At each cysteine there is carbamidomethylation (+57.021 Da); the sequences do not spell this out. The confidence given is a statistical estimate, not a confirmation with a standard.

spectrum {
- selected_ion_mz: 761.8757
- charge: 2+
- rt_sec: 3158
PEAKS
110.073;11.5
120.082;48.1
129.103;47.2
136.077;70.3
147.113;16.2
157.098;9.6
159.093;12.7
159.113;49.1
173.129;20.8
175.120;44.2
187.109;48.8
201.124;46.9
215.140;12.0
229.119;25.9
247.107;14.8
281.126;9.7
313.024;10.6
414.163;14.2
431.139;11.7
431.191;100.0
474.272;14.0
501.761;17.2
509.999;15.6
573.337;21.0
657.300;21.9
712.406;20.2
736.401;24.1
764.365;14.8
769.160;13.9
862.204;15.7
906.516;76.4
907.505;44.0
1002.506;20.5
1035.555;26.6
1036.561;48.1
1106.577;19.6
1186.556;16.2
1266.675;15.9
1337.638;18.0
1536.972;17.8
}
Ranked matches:
1. SVDDAEGLYVAVER (confident, 99%)
PTMs: none | Theoretical neutral mass: 1521.7311 Da | Error: +3.8 ppm | Share of listed intensity explained: 36% | Protein: Beclin 1-associated autophagy-related key regulator (ATG14, Q6ZNE5) | Measured neutral mass: 1521.737 Da | Order taken from the database: S1-V2, G7-L8, A11-E13
Annotation: y8 = 906.516, Imm-Y = 136.077, a2 = 159.113, b2 = 187.109, y1 = 175.120, y9 = 1035.555, y6 = 736.401, y5 = 573.337, y10 = 1106.577, y4 = 474.272

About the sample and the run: Sample source (organism): Homo sapiens. Fragmentation by HCD.